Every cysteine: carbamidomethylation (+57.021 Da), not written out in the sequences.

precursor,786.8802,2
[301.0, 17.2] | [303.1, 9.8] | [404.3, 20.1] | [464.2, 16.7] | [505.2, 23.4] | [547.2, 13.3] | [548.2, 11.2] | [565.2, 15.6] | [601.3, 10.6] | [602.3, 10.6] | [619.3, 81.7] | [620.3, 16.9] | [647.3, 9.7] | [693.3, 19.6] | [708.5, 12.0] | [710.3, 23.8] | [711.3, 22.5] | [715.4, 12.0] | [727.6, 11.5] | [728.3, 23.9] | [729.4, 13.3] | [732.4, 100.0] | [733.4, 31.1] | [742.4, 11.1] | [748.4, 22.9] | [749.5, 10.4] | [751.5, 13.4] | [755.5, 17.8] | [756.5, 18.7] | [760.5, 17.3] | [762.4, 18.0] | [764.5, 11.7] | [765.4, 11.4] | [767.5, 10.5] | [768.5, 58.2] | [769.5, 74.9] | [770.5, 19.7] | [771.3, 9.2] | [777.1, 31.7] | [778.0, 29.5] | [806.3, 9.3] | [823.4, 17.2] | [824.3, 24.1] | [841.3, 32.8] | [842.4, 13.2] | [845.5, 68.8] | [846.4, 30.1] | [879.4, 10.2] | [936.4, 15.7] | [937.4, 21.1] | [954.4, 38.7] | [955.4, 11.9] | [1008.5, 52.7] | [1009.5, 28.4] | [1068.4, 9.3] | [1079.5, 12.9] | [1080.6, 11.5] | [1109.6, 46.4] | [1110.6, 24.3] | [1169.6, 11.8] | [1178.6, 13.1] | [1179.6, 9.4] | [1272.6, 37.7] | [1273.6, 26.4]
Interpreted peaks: y3 at 303.1, y4 at 404.3, y5 at 505.2, y6 at 619.3, y7 at 732.4, y8 at 845.5, y9 at 1008.5, y10 at 1109.6, y11 at 1272.6, b3 at 301.0, b4 at 464.2, b5 at 565.2, b6 at 728.3, b7 at 841.3, b8 at 954.4, b9 at 1068.4, b10 at 1169.6, y6-H2O at 601.3, y7-NH3 at 715.4, b5-H2O at 547.2, b6-H2O at 710.3, b7-H2O at 823.4, b7-NH3 at 824.3, b8-H2O at 936.4, b8-NH3 at 937.4, y6 iso1 at 620.3, b6 iso1 at 729.4, y7 iso1 at 733.4, b7 iso1 at 842.4, y8 iso1 at 846.4, b8 iso1 at 955.4, y9 iso1 at 1009.5, y10 iso1 at 1110.6, y11 iso1 at 1273.6
Best match: NGEYTYIINTTAGR
Assignment confidence: 0.99
Modifications: none | Calculated mass: 1571.7580 Da | Error: -7.7 ppm | Intensity explained: 63% | Bond coverage: 9 of 13 | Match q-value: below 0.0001 | Measured neutral mass: 1571.746 Da

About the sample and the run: Cleavage enzyme: trypsin. MS/MS acquired on LTQ Orbitrap Velos. Fragment tolerance: 0.5 m/z.